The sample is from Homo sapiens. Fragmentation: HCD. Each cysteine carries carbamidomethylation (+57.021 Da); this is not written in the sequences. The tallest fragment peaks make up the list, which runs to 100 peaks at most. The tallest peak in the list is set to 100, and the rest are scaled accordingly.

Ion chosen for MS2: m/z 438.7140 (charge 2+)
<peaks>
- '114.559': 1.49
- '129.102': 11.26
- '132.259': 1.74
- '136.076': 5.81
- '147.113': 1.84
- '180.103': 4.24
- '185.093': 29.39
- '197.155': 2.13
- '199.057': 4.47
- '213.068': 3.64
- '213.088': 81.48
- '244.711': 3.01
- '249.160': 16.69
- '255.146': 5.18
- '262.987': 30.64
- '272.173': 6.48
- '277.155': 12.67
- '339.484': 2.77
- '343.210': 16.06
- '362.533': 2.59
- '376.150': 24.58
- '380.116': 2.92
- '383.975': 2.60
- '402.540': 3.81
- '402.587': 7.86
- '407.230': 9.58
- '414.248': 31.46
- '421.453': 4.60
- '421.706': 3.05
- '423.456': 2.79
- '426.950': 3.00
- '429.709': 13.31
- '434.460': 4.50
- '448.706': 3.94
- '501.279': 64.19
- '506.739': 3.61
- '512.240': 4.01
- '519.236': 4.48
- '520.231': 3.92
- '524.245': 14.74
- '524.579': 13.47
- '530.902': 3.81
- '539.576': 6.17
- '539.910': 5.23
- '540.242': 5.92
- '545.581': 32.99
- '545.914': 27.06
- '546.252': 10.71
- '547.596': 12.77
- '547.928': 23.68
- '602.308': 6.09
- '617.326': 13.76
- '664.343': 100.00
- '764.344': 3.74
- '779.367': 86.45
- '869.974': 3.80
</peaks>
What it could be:
* PDYSAAPR (prob. 99%)
Modifications: none | Monoisotopic mass: 875.4137 Da | From protein: Surfactant protein C (SFTPC, P11686) | Position in protein: 14-21 | Neutral mass: 875.413 Da | Order not shown by the fragments: P7-R8
Annotated peaks: 136.076 -> Imm-Y, 185.093 -> a2, 213.088 -> b2, 255.146 -> y2-NH3, 272.173 -> y2, 343.210 -> y3, 376.150 -> b3, 414.248 -> y4, 429.709 -> parent-H2O 2+, 501.279 -> y5, 664.343 -> y6, 779.367 -> y7